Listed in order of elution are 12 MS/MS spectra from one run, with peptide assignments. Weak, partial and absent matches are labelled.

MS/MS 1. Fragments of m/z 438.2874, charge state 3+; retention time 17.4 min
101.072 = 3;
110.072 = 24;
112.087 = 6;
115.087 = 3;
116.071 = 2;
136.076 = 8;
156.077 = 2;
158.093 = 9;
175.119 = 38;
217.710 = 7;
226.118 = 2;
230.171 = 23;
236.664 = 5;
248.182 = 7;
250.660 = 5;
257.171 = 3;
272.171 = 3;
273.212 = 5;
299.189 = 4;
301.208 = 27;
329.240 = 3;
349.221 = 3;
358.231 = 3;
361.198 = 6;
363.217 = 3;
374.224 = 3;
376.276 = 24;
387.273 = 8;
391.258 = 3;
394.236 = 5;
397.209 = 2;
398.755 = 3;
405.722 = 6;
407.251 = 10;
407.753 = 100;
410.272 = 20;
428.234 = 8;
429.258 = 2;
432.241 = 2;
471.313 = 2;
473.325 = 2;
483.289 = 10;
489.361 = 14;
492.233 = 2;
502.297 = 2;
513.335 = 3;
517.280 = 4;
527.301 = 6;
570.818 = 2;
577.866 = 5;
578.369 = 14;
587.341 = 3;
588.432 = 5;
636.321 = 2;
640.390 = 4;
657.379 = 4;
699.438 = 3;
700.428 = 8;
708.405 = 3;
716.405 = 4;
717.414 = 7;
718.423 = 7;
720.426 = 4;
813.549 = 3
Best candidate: (+229.16)-RNPQVLK(+229.16)
Match confidence: fairly high
Error: +0.9 ppm
Bonds covered: 5 of 6
Protein match: Peptidyl-tRNA hydrolase 2, mitochondrial (Ptrh2, F6S1A7)
Residues: 102-108
Residues the ladder does not order: R1-N2
Matched peaks: 376.276 is y1 +K(+229.16); 489.361 is y2 +L; 588.432 is y3 +V; 813.549 is y5 +PQ; 250.660 is b2^2 +(+229.16)-RN; 299.189 is b3^2 +P; 363.217 is b4^2 +Q; 398.755 is y5-17^2; 483.289 is b2-17; 708.405 is b4-17; 101.072 is Imm-Q; 112.087 is Imm-R-17; 230.171 is whole tag

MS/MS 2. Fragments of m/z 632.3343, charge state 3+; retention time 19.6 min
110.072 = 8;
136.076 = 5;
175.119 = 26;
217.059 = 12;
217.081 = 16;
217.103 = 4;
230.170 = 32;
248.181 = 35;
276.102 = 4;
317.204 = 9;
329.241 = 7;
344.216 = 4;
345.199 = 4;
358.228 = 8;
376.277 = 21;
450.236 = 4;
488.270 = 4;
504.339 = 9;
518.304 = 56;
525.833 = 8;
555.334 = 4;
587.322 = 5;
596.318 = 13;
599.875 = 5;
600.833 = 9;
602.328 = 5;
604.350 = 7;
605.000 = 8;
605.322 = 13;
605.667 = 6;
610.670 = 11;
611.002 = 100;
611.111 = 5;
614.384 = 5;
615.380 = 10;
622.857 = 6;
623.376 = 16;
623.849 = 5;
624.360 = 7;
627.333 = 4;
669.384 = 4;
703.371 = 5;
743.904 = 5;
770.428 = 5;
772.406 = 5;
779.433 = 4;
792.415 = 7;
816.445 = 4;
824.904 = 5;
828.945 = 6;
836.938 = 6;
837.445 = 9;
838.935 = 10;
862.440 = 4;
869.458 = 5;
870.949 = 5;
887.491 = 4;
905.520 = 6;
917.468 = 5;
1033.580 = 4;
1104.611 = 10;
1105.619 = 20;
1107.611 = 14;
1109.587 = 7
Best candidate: (+229.16)-VPENTM(+15.99)QAM(+15.99)QQK(+229.16)
Match confidence: fairly high
Error: +6.1 ppm
Bonds covered: 8 of 11
Residues the ladder does not order: P2-E3, Q7-A8, M9-Q10
Matched peaks: 376.277 is y1 +K(+229.16); 504.339 is y2 +Q; 779.433 is y4 +M(+15.99)Q; 329.241 is b1 +(+229.16)-V; 555.334 is b3 +PE; 669.384 is b4 +N; 770.428 is b5 +T; 917.468 is b6 +M(+15.99); 614.384 is y3-18; 611.002 is precursor-64^3; 230.170 is whole tag

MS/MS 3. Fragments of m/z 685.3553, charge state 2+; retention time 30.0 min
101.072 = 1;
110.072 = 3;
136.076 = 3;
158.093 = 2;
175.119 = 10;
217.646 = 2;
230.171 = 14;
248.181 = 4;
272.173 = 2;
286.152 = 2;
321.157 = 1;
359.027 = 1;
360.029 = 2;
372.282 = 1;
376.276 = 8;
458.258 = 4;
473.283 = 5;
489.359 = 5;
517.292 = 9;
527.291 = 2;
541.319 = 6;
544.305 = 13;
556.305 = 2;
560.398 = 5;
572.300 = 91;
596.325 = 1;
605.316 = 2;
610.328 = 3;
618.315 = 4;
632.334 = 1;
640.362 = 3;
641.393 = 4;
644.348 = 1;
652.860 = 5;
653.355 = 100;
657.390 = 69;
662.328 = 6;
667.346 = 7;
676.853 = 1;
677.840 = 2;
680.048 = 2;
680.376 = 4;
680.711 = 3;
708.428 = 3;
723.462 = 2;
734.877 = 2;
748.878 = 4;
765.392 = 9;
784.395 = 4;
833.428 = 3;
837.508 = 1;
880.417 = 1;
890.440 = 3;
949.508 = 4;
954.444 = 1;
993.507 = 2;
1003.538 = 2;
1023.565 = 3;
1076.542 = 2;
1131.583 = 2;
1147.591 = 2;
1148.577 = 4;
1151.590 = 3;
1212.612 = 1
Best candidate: (+229.16)-M(+15.99)LDYEGLQR
Match confidence: fairly high
Error: +3.7 ppm
Bonds covered: 6 of 8
Protein match: Galactocerebrosidase (Galc, G3V6H1)
Residues: 212-220
Residues the ladder does not order: Y4-E5, L7-Q8
Matched peaks: 175.119 is y1 +R; 473.283 is y4 +GLQ; 765.392 is y6 +YE; 880.417 is y7 +D; 993.507 is y8 +L; 605.316 is b3 +(+229.16)-M(+15.99)LD; 954.444 is b6 +YEG; 158.093 is y1-17; 286.152 is y2-17; 541.319 is b3-64; 833.428 is b5-64; 1003.538 is b7-64; 1131.583 is b8-64; 653.355 is precursor-64^2; 101.072 is Imm-Q; 136.076 is Imm-Y; 230.171 is whole tag
Probably co-isolated: (+229.16)-MK(+229.16)AEDGENYAIK(+229.16) [z=3] - 376.276 is y1; 489.359 is y2; 560.398 is y3; 723.462 is y4; 837.508 is y5; 1023.565 is y7

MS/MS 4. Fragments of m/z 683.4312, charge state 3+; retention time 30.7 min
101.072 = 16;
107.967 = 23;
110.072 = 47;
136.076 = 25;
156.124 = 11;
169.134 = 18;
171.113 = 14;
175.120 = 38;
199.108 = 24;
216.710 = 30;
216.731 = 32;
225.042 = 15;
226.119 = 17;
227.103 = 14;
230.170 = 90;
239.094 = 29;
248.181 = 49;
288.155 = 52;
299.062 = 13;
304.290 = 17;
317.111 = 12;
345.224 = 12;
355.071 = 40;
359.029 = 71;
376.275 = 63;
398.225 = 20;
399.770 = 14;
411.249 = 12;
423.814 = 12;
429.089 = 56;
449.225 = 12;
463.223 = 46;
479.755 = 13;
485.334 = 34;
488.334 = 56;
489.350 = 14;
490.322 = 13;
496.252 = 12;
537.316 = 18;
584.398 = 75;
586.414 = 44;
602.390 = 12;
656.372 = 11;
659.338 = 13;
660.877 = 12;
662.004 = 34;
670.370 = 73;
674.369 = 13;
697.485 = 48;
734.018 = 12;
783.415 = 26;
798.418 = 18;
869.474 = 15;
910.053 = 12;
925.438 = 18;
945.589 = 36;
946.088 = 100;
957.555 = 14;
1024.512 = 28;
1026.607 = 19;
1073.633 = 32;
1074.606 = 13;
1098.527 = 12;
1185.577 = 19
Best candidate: (+229.16)-EK(+229.16)ELDELK(+229.16)K(+229.16)
Match confidence: fairly high
Error: +0.8 ppm
Bonds covered: 4 of 8
Protein match: Sodium/potassium-transporting ATPase subunit alpha-2 (Atp1a2, P06686)
Residues: 27-35
Residues the ladder does not order: E1-E3, L4-D5, L7-K8
Matched peaks: 376.275 is y1 +K(+229.16); 423.814 is y3^2 +LK(+229.16); 488.334 is y4^2 +E; 602.390 is y6^2 +LD; 1073.633 is b5; 537.316 is b5^2; 230.170 is whole tag

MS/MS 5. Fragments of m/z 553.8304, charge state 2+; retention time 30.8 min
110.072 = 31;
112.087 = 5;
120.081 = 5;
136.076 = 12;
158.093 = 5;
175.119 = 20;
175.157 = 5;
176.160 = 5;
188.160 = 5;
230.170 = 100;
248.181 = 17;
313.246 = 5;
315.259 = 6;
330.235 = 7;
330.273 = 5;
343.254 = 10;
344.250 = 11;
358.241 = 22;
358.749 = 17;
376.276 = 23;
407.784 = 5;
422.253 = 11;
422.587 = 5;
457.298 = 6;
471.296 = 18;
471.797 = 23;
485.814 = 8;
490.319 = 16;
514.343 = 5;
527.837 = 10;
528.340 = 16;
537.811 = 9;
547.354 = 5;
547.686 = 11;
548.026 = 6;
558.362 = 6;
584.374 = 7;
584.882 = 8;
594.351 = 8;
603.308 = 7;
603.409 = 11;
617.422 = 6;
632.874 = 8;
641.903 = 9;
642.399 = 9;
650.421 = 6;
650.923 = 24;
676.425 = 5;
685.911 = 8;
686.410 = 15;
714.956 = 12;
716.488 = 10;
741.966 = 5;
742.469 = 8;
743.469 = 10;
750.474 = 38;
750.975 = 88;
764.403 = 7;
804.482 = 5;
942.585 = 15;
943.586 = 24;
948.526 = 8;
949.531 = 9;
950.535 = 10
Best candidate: (+229.16)-LYGLQAGR
Match confidence: medium
Matched peaks: 175.119 is y1 +R; 764.403 is y7; 343.254 is b1 +(+229.16)-L; 676.425 is b4 +YGL; 804.482 is b5 +Q; 158.093 is y1-17; 315.259 is a1; 112.087 is Imm-R-17; 136.076 is Imm-Y; 230.170 is whole tag

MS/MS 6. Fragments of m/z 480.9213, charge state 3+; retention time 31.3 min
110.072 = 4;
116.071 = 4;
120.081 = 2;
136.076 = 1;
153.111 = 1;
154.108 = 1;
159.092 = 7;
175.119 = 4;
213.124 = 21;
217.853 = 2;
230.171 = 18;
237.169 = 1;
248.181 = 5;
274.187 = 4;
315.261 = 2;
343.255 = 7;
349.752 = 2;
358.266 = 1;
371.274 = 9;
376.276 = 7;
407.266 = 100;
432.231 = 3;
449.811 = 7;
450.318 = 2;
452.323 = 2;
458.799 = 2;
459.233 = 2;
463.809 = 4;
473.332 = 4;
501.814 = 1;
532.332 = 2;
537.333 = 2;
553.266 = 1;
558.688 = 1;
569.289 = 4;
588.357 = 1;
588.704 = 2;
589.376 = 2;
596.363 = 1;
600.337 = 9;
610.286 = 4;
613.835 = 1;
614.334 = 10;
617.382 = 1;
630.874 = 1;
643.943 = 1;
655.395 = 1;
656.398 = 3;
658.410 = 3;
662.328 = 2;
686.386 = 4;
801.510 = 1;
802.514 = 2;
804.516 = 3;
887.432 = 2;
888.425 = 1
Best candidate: (+229.16)-SDHWPLSDVR
Match confidence: fairly high
Error: +4.2 ppm
Bonds covered: 5 of 9
Protein match: Fibroblast growth factor (Acidic) intracellular binding protein, isoform CRA_d (Fibp, A6HZ60)
Residues: 316-325
Residues the ladder does not order: S1-D2, P5-D8
Matched peaks: 175.119 is y1 +R; 274.187 is y2 +V; 686.386 is y6; 432.231 is b2 +(+229.16)-SD; 569.289 is b3 +H; 110.072 is Imm-H; 159.092 is Imm-W; 230.171 is whole tag

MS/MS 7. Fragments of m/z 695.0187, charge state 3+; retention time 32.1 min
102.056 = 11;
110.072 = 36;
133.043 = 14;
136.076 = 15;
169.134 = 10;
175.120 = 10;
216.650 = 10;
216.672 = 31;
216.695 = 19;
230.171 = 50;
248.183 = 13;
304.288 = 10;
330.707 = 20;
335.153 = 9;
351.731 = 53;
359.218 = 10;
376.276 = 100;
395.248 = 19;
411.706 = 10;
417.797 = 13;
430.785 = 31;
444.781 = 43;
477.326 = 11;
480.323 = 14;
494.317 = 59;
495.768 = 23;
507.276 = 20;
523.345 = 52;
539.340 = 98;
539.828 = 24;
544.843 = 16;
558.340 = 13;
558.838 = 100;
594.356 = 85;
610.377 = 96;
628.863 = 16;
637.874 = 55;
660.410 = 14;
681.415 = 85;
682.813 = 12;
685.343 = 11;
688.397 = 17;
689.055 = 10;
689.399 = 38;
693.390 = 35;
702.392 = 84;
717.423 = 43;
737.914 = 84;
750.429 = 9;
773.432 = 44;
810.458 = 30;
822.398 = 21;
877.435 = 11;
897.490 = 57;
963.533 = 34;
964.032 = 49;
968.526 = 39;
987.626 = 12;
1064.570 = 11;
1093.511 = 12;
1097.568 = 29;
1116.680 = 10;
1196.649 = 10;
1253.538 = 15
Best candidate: (+229.16)-YNPGSESEC(+57.02)IGHFK(+229.16)
Match confidence: high
Error: +4.6 ppm
Bonds covered: 8 of 13
Protein match: DnaJ heat shock protein family (Hsp40) member C13 (Dnajc13, A0A8I6AFJ7)
Residues: 1770-1783
Residues the ladder does not order: Y1-N2, P3-E6, S7-E8
Matched peaks: 376.276 is y1 +K(+229.16); 523.345 is y2 +F; 660.410 is y3 +H; 330.707 is y3^2; 717.423 is y4 +G; 359.218 is y4^2; 495.768 is y6^2 +C(+57.02)I; 507.276 is b2 +(+229.16)-YN; 877.435 is b6; 1093.511 is b8 +SE; 1253.538 is b9 +C(+57.02); 102.056 is Imm-E; 110.072 is Imm-H; 133.043 is Imm-C(cam); 136.076 is Imm-Y; 230.171 is whole tag

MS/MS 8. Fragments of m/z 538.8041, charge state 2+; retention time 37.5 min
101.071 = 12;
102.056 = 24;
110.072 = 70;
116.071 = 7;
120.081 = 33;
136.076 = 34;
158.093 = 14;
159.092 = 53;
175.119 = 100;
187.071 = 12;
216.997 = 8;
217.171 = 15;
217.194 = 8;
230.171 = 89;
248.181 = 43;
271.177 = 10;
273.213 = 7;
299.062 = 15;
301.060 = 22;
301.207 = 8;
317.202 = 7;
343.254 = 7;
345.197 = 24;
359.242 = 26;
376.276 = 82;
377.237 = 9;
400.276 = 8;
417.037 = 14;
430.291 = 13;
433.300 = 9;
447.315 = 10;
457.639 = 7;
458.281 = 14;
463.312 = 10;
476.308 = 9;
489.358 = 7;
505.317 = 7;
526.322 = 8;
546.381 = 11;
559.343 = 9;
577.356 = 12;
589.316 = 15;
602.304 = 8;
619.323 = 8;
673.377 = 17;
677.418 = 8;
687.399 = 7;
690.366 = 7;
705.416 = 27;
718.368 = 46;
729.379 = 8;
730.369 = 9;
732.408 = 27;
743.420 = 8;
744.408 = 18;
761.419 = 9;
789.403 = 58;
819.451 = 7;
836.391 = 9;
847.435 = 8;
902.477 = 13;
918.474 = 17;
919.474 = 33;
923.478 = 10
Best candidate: (+229.16)-DLMEAIR
Match confidence: high
Error: +3.5 ppm
Bonds covered: 5 of 6
Protein match: Migration and invasion enhancer 1 (Mien1, D3ZSU7)
Residues: 88-94
Residues the ladder does not order: M3-E4
Matched peaks: 175.119 is y1 +R; 359.242 is y3 +AI; 619.323 is y5 +ME; 732.408 is y6 +L; 345.197 is b1 +(+229.16)-D; 458.281 is b2 +L; 718.368 is b4 +ME; 789.403 is b5 +A; 158.093 is y1-17; 271.177 is y2-17; 317.202 is a1; 430.291 is a2; 690.366 is a4; 102.056 is Imm-E; 230.171 is whole tag

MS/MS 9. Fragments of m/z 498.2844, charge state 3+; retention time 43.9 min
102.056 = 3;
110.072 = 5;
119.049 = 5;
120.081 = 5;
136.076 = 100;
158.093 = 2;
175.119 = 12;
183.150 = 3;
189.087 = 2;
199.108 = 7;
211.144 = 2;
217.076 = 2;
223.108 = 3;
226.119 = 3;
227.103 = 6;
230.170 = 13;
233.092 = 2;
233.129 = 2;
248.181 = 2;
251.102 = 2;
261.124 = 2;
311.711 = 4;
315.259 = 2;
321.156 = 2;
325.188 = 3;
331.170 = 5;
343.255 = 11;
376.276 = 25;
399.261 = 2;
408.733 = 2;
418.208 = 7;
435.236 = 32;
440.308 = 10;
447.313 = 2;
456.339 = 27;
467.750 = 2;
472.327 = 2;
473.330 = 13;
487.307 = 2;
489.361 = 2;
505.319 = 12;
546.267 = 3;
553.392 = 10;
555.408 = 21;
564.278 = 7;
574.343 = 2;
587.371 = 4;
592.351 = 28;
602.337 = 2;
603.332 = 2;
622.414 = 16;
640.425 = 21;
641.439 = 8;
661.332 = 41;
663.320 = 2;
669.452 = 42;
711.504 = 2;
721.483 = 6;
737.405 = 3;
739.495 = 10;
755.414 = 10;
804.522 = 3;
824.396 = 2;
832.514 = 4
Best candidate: (+229.16)-LLVNYPEPYR
Match confidence: high
Error: +1.7 ppm
Bonds covered: 8 of 9
Protein match: Galactocerebrosidase (Galc, G3V6H1)
Residues: 70-79
Residues the ladder does not order: P8-Y9
Matched peaks: 175.119 is y1 +R; 435.236 is y3 +PY; 564.278 is y4 +E; 661.332 is y5 +P; 331.170 is y5^2; 824.396 is y6 +Y; 343.255 is b1 +(+229.16)-L; 456.339 is b2 +L; 555.408 is b3 +V; 669.452 is b4 +N; 832.514 is b5 +Y; 158.093 is y1-17; 321.156 is y2-17; 418.208 is y3-17; 546.267 is y4-18; 315.259 is a1; 804.522 is a5; 199.108 is internal PE-28; 227.103 is internal PE; 233.129 is internal YP-28; 261.124 is internal YP; 102.056 is Imm-E; 136.076 is Imm-Y; 230.170 is whole tag

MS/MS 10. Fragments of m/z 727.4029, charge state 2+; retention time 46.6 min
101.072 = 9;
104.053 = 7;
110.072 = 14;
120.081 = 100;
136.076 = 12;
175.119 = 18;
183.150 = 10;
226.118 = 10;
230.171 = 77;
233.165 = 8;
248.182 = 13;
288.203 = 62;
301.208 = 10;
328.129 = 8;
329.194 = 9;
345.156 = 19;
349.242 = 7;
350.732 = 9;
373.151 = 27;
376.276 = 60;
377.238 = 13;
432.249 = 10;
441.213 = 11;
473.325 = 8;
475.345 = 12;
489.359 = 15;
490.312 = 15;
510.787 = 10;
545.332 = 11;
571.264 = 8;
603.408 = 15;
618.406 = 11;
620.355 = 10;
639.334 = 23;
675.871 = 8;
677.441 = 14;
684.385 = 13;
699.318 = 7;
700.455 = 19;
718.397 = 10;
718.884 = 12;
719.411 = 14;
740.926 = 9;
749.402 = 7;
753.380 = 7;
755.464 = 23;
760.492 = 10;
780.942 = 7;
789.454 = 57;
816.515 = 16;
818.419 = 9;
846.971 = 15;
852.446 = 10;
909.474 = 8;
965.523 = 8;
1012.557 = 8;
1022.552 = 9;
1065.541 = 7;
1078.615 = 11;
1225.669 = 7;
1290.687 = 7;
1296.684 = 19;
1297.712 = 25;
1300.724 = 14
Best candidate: (+229.16)-AMLWMSEK(+229.16)
Match confidence: fairly high
Error: +2.6 ppm
Bonds covered: 4 of 7
Protein match: ATP-dependent 6-phosphofructokinase, liver type (Pfkl, P30835)
Residues: 682-689
Residues the ladder does not order: W4-E7
Matched peaks: 376.276 is y1 +K(+229.16); 909.474 is y5; 1022.552 is y6 +L; 301.208 is b1 +(+229.16)-A; 432.249 is b2 +M; 545.332 is b3 +L; 718.397 is precursor-18^2; 718.884 is precursor-17^2; 104.053 is Imm-M; 230.171 is whole tag
Probably co-isolated: (+229.16)-FFDNVINK(+229.16) [z=2] - 639.334 is b3; 753.380 is b4; 816.515 is y5; 852.446 is b5; 1078.615 is y7

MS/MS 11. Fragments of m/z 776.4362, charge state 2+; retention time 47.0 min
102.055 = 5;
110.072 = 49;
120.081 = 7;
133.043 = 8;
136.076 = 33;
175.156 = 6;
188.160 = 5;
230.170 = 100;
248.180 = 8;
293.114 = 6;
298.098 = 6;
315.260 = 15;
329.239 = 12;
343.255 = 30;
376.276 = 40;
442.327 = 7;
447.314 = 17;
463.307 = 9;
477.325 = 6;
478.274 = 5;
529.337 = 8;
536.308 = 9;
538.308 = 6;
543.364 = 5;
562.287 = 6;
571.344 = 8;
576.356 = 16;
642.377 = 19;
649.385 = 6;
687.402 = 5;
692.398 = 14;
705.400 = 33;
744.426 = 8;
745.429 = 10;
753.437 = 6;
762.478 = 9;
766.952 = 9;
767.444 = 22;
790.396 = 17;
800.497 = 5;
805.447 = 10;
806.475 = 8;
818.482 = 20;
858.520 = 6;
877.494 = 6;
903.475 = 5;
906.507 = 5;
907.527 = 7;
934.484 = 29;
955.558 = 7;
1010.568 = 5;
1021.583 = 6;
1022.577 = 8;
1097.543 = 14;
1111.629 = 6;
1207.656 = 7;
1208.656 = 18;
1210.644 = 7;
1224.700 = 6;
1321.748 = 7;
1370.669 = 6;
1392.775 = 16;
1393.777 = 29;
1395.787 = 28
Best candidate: (+229.16)-SMNIDLWSK(+229.16)
Match confidence: fairly high
Error: +3.0 ppm
Bonds covered: 6 of 8
Protein match: Leucine-rich PPR motif-containing protein, mitochondrial (Lrpprc, Q5SGE0)
Residues: 550-558
Residues the ladder does not order: S1-N3
Matched peaks: 376.276 is y1 +K(+229.16); 463.307 is y2 +S; 649.385 is y3 +W; 762.478 is y4 +L; 877.494 is y5 +D; 562.287 is b3 +(+229.16)-SMN; 790.396 is b5 +ID; 903.475 is b6 +L; 230.170 is whole tag
Probably co-isolated: (+229.16)-QNVAYEYLC(+57.02)HLEEAK(+229.16) [z=3] - 447.314 is y2; 571.344 is b3; 576.356 is y3; 642.377 is b4; 705.400 is y4; 818.482 is y5; 934.484 is b6; 1097.543 is b7; 1370.669 is b9

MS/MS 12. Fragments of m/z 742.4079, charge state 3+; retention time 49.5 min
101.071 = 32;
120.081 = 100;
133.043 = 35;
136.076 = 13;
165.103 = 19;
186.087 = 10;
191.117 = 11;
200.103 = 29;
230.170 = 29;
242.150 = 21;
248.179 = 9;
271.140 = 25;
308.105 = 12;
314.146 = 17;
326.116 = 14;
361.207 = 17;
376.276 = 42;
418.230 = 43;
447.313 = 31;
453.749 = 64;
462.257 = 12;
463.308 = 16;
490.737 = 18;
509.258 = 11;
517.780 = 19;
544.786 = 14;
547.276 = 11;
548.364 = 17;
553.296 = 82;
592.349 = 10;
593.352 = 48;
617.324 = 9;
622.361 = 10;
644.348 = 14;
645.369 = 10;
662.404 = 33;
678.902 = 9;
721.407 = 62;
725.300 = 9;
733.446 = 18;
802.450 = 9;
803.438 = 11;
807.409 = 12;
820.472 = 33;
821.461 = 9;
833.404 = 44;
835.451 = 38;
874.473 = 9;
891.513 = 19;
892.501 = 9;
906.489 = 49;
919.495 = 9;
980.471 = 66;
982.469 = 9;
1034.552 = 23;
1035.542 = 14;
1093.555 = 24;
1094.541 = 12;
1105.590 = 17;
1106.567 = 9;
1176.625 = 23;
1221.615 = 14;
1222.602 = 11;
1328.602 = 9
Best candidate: (+229.16)-NLC(+57.02)SEFLQLASANTAK(+229.16)
Match confidence: high
Error: +4.1 ppm
Bonds covered: 12 of 15
Protein match: STAM-binding protein (Stambp, Q8R424)
Residues: 262-277
Residues the ladder does not order: N1-C3, S4-E5
Matched peaks: 376.276 is y1 +K(+229.16); 447.313 is y2 +A; 548.364 is y3 +T; 662.404 is y4 +N; 733.446 is y5 +A; 820.472 is y6 +S; 891.513 is y7 +A; 617.324 is b3 +(+229.16)-NLC(+57.02); 833.404 is b5 +SE; 980.471 is b6 +F; 1093.555 is b7 +L; 1221.615 is b8 +Q; 101.071 is Imm-Q; 120.081 is Imm-F; 133.043 is Imm-C(cam); 230.170 is whole tag

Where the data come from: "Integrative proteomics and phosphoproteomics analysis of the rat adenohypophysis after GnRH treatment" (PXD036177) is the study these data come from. Origin (species): Rattus norvegicus. Protease used: trypsin. The mass spectrometer used was Q Exactive HF, with HCD as the fragmentation method.